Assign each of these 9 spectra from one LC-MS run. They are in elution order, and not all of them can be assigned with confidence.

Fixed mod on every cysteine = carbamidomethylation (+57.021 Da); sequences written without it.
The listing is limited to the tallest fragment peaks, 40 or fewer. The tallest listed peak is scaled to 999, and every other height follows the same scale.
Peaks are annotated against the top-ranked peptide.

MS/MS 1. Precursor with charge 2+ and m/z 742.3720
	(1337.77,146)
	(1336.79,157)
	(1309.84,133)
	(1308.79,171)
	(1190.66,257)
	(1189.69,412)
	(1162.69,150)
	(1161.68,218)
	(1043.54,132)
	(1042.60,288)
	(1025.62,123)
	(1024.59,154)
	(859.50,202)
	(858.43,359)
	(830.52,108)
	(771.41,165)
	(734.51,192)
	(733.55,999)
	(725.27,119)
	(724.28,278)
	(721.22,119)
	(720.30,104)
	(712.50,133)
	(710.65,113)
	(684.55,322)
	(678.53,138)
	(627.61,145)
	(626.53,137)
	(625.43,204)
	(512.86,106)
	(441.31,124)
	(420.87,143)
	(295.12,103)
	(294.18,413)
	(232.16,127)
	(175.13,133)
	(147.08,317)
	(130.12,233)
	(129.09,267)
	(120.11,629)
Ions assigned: 120.11 (imm(F)), 129.09 (a1 or y1-H2O), 147.08 (y1), 294.18 (y2), 441.31 (y3), 625.43 (y5), 627.61 (b6), 684.55 (b7), 712.50 (y6), 771.41 (b8), 830.52 (a9), 858.43 (b9), 859.50 (b9 M+1), 1024.59 (b11-H2O), 1042.60 (b11), 1043.54 (b11 M+1), 1161.68 (a12), 1189.69 (b12), 1190.66 (b12 M+1), 1308.79 (y13-H2O or a13), 1336.79 (b13), 1337.77 (b13 M+1)
Suggested sequence: RAAEQAGSSPSFFK selected as M+1 (prob. 0.99)
Formula: C65H99N19O21; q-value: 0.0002; Taxon: Toxoplasma gondii

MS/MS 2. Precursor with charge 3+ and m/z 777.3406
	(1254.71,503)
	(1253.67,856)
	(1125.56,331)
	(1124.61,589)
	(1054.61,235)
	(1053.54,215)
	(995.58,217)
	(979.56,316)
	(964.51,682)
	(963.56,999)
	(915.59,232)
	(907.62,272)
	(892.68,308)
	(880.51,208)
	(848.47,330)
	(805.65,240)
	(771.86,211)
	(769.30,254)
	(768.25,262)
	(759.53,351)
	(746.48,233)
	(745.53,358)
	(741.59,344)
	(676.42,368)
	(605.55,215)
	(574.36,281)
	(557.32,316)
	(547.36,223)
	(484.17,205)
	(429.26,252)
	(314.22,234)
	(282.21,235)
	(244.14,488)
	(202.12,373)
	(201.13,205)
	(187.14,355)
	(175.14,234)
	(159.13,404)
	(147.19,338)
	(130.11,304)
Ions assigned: 159.13 (a2), 175.14 (y1), 187.14 (b2), 484.17 (y12 3+), 547.36 (y4), 605.55 (y15 3+), 676.42 (y5), 741.59 (b13 2+), 768.25 (b14-H2O 2+ or b14-NH3 2+), 848.47 (y7), 880.51 (b8), 907.62 (y15 2+), 963.56 (y8), 964.51 (y8 M+1), 995.58 (b9), 1124.61 (b10), 1125.56 (b10 M+1), 1253.67 (b11), 1254.71 (b11 M+1)
Suggested sequence: DAEAEHVQDEEIDATEDEKR selected as M+1 (prob. 0.99)
Formula: C93H145N27O43; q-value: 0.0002; Taxon: Toxoplasma gondii

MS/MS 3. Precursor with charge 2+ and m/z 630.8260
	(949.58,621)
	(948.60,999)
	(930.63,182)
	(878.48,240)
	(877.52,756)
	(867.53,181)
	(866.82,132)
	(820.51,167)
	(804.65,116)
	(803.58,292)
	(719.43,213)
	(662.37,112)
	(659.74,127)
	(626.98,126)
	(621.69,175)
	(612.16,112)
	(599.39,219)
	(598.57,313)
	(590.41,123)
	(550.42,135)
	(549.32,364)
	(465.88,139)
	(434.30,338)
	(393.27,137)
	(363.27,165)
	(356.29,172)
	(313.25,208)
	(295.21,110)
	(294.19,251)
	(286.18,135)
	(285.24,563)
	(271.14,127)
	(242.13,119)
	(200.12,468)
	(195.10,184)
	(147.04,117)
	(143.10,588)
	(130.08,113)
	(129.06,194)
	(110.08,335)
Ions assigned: 143.10 (b2), 147.04 (y1), 200.12 (b3), 285.24 (a4), 313.25 (b4), 356.29 (a5), 363.27 (y3), 434.30 (y4), 549.32 (y5), 550.42 (y5 M+1), 599.39 (b8), 621.69 (precursor-H2O 2+), 662.37 (y6), 719.43 (y7), 820.51 (y8), 877.52 (y9), 878.48 (y9 M+1), 948.60 (y10), 949.58 (y10 M+1)
Suggested sequence: AAGIAGTGLN[+0.9840]ASEK (prob. 0.98)
Formula: C52H89N15O21; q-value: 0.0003; Taxon: Toxoplasma gondii

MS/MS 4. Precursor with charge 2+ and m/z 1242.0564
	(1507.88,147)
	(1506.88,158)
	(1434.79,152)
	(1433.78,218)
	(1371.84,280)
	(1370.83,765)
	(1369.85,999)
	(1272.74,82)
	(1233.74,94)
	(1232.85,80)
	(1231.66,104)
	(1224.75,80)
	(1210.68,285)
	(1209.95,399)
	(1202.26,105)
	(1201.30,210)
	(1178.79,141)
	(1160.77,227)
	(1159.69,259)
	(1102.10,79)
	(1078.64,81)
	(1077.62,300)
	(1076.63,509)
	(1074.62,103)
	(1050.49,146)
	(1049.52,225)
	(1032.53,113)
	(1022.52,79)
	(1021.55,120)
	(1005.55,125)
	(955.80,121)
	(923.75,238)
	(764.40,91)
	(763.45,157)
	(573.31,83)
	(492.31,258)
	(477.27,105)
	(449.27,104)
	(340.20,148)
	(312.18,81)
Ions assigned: 312.18 (b4-H2O or y3-NH3), 492.31 (y4), 573.31 (b6), 763.45 (y7), 764.40 (y7 M+1), 955.80 (y17 2+), 1021.55 (a10), 1032.53 (b10-NH3), 1049.52 (b10), 1050.49 (b10 M+1), 1076.63 (y10), 1077.62 (y10 M+1), 1231.66 (a12), 1433.78 (y13), 1434.79 (y13 M+1)
Suggested sequence: SQGGENPQNHPIM[+15.9949]PSEAAEYGPR selected as M+1 (prob. 0.85)
Formula: C103H156N32O38S; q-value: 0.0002; Taxon: Toxoplasma gondii

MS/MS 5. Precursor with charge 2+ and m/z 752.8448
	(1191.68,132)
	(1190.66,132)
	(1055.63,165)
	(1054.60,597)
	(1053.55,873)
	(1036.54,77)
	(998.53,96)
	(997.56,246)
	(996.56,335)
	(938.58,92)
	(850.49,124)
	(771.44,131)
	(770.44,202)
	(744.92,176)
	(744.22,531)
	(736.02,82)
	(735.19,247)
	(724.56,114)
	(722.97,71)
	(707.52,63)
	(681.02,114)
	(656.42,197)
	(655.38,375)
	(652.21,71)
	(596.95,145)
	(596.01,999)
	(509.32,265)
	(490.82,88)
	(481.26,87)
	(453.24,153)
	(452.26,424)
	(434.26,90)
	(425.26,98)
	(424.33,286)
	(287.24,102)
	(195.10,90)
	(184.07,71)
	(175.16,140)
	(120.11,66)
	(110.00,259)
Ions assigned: 110.00 (imm(H)), 120.11 (imm(F)), 175.16 (y1), 184.07 (b3-H2O), 287.24 (a4), 424.33 (a5), 434.26 (b5-H2O), 452.26 (b5), 453.24 (b5 M+1), 481.26 (a6), 509.32 (b6), 596.01 (y10 2+), 652.21 (y11 2+), 655.38 (y5), 656.42 (y5 M+1), 681.02 (y12 2+), 707.52 (a8), 724.56 (y13 2+), 744.22 (precursor-H2O 2+), 770.44 (y6), 771.44 (y6 M+1), 850.49 (b9), 996.56 (y8), 997.56 (y8 M+1), 1053.55 (y9), 1054.60 (y9 M+1), 1190.66 (y10)
Suggested sequence: GSGLHGPEN[+0.9840]GEFFR (prob. 0.95)
Formula: C66H93N19O22; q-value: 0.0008; Taxon: Toxoplasma gondii

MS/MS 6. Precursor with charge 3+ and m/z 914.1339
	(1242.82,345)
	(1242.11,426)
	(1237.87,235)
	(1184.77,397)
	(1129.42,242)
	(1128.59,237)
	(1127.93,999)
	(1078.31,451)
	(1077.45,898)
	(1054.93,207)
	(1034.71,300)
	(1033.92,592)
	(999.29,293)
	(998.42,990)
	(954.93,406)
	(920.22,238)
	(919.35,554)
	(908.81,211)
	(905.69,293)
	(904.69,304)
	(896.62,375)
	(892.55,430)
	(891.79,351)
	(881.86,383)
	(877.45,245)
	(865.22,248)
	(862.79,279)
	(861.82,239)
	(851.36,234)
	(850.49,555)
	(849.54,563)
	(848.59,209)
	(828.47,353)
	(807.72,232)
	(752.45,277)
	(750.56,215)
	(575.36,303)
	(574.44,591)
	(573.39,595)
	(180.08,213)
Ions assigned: 750.56 (y13 2+), 752.45 (y22 3+), 828.47 (y24 3+), 861.82 (y25 3+), 862.79 (y15 2+), 919.35 (y17 2+), 954.93 (y18 2+), 998.42 (y19 2+), 1033.92 (y20 2+), 1077.45 (y21 2+), 1127.93 (y22 2+), 1184.77 (y23 2+), 1242.11 (y24 2+)
Suggested sequence: SAVDLTSASAGGHSPSGYSRPQ[+0.9840]QLPIR (prob. 0.35); SAVDLTSASAGGHSPSGYSRPQQLPIR selected as M+1 (prob. 0.30); SAVDLTSASAGGHSPSGYSRPQQ[+0.9840]LPIR (prob. 0.25)
Taxon: Toxoplasma gondii

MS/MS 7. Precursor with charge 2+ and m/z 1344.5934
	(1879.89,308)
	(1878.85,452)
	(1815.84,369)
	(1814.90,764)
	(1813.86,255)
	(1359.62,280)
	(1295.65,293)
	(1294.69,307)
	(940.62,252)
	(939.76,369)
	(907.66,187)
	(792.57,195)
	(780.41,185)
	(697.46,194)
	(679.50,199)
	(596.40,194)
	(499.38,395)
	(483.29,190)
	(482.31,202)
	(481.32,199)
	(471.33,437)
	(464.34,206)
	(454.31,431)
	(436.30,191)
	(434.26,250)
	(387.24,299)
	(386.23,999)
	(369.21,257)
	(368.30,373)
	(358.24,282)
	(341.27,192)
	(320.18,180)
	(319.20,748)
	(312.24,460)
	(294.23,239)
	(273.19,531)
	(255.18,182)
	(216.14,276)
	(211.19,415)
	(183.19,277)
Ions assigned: 319.20 (y3), 358.24 (a4), 368.30 (b4-H2O), 386.23 (b4), 387.24 (b4 M+1), 434.26 (y4), 471.33 (a5), 481.32 (b5-H2O), 482.31 (b5-NH3), 499.38 (b5), 596.40 (b6), 780.41 (y6), 792.57 (b8-H2O), 907.66 (b9), 939.76 (y16 2+)
Suggested sequence: IGSQLPLTPSGYDSSQEM[+15.9949]CWDSGR selected as M+1 (prob. 0.75); IGSQLPLTPSGYDSSQ[+0.9840]EM[+15.9949]CWDSGR (prob. 0.15)
Taxon: Toxoplasma gondii

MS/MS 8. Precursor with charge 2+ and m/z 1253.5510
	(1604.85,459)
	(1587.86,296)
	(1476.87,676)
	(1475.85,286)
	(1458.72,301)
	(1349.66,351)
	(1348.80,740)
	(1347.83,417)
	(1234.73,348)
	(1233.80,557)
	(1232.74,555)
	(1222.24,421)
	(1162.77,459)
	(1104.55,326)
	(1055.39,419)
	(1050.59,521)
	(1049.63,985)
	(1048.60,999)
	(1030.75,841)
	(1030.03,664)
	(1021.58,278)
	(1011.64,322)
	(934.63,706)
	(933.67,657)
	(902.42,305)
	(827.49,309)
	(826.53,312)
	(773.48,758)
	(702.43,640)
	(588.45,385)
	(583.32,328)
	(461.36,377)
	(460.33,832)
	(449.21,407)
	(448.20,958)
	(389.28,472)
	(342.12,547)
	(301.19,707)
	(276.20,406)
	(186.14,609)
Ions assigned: 186.14 (b2), 276.20 (y2), 301.19 (b3), 389.28 (y3), 448.20 (b4), 460.33 (y4), 588.45 (y5), 702.43 (y6), 773.48 (y7), 902.42 (b8), 933.67 (y8), 1048.60 (y9), 1232.74 (y11), 1347.83 (y12), 1475.85 (y13)
Suggested sequence: NADM[+15.9949]PEDLQQDAIDCANQALEK selected as M+1 (prob. 0.98)
Formula: C100H161N29O42S2; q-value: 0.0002; Taxon: Toxoplasma gondii

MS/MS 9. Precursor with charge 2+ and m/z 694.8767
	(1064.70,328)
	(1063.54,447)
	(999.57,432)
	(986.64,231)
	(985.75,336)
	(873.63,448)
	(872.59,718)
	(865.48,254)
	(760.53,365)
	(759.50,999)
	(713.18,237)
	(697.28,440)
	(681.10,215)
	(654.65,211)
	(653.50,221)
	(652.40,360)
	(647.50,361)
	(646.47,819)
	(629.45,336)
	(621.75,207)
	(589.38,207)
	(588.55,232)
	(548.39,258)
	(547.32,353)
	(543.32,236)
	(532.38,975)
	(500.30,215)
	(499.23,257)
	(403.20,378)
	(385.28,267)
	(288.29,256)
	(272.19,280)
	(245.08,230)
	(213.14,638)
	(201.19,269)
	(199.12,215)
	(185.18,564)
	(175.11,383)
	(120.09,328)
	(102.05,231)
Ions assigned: 175.11 (a2 or y1), 185.18 (b2-H2O), 385.28 (b4-H2O), 403.20 (b4), 499.23 (b5-NH3), 547.32 (y5), 629.45 (b6), 646.47 (y6), 647.50 (y6 M+1), 759.50 (y7), 760.53 (y7 M+1), 872.59 (y8), 873.63 (y8 M+1), 985.75 (y9), 986.64 (y9 M+1)
Suggested sequence: SDEALLLVETAAR selected as M+1 (prob. 0.99)
Formula: C59H102N16O22; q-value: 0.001; Taxon: Toxoplasma gondii

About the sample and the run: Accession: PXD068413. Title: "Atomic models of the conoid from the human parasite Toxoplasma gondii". Source organism: Toxoplasma gondii. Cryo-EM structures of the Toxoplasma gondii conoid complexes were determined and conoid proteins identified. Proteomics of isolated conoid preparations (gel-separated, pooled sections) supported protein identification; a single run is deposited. The protease used was trypsin. The spectra were recorded on Orbitrap Eclipse. MS2 resolution: low (0.5 m/z tolerance).